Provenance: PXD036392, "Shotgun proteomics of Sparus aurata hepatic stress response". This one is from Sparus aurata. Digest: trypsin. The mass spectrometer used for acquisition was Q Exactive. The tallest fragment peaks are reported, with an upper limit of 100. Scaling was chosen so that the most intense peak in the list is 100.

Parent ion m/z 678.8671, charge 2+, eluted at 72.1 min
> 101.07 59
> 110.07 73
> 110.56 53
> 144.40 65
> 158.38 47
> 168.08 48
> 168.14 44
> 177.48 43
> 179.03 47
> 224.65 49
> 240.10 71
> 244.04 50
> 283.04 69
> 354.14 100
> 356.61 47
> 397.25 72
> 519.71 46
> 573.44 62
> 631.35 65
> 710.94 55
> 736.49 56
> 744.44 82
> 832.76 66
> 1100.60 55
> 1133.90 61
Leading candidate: QQNLELFSHLK, probability 90%
Molecular formula: C61H97N17O18
Monoisotopic mass: 1355.7197 Da
Error: -0.1 ppm
Intensity explained: 39%
From protein: Uncharacterized protein (LOC115574503, A0A671X3S2)
Residues: 256-266
Organism: Sparus aurata
Precursor neutral mass: 1355.720 Da
Residues whose order the peaks leave open: N3-E5, F7-S8, H9-K11
Matched peaks: [(354.14, "b3-17"), (744.44, "y6"), (110.07, "imm. H"), (397.25, "y3"), (240.10, "b2-17"), (631.35, "y5"), (101.07, "a1"), (1100.60, "y9")]